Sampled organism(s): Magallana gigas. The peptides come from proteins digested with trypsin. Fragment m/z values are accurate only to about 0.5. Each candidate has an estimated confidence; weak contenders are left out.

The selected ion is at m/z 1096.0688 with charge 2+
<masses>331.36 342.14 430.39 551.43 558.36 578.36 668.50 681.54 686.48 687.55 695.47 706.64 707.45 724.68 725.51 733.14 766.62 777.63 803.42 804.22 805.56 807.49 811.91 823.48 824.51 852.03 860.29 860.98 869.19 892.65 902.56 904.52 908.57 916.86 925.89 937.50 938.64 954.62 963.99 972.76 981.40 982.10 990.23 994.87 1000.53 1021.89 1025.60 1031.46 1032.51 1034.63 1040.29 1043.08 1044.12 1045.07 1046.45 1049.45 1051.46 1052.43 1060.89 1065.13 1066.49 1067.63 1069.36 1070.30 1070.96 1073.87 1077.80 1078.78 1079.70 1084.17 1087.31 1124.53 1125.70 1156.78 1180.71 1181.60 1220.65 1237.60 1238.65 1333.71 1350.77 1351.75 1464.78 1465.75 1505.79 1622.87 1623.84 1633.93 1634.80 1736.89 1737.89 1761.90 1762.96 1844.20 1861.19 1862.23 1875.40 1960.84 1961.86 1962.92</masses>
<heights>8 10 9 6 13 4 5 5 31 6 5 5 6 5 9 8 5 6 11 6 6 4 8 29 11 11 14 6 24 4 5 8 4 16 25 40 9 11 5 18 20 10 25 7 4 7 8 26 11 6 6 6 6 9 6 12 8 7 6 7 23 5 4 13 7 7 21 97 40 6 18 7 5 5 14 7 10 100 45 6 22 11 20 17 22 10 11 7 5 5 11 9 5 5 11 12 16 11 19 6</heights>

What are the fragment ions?
y11+ (1237.60), y11+ 13C (1238.65), y8+ (937.50), y6+ (686.48), y7+ or b8-H2O+ (823.48), y18++ (990.23), y16++ (869.19), y9+ (1066.49), b14+ (1505.79), y12+ (1350.77), y13+ (1464.78), prec-H2O++ (1087.31), y13+ 13C (1465.75), y10+ (1180.71), y5+ (558.36), y12+ 13C (1351.75), b9+ (954.62), y15+ 13C (1623.84), b3+ (342.14), y15+ (1622.87), y11-NH3+ (1220.65), b16+ (1761.90), y4+ (430.39), y8+ 13C (938.64), y3+ (331.36), y15++ (811.91), y13++ (733.14), b15+ (1633.93), y10+ 13C (1181.60), y7-H2O+ (805.56), y12-NH3+ (1333.71), b5-H2O+ (551.43), y6+ 13C (687.55), y9+ 13C (1067.63), y16+ (1736.89), b16+ 13C (1762.96), b15+ 13C (1634.80), y6-H2O+ (668.50)

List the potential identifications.
IVEINGTNIGNENHQQVVGR
Estimated probability: 0.99